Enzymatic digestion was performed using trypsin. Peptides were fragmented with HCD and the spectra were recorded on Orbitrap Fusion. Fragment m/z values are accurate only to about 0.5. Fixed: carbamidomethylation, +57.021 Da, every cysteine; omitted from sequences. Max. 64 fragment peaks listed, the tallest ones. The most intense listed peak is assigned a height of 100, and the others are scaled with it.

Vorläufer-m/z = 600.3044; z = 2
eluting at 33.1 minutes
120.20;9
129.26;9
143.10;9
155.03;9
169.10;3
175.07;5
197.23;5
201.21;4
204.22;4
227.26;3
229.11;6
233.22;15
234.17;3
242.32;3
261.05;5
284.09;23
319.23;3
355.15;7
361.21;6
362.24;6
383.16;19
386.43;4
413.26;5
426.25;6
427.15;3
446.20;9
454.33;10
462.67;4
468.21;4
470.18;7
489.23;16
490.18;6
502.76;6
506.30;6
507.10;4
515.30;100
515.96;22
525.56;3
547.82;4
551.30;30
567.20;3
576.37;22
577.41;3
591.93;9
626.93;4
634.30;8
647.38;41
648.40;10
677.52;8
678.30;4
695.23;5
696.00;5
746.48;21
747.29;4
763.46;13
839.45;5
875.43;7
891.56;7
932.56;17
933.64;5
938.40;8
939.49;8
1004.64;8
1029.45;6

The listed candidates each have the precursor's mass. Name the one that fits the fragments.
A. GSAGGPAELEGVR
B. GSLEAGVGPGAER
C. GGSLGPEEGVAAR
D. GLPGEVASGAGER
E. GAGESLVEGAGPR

D, that is, GLPGEVASGAGER. Matches (b and y ions) = 3 for A, 2 for B, 1 for C, 12 for D and 3 for E.

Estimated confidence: 99%
Assignments:
y11^2+: 515.30
y7: 647.38
y6: 576.37
y8: 746.48
y10: 932.56
y5: 489.23
y7 M+1: 648.40
b5: 454.33
a2: 143.10
y9: 875.43
a5: 426.25
y5 M+1: 490.18
y3: 361.21
y1: 175.07
y10 M+1: 933.64
b10: 839.45
y8 M+1: 747.29
y6 M+1: 577.41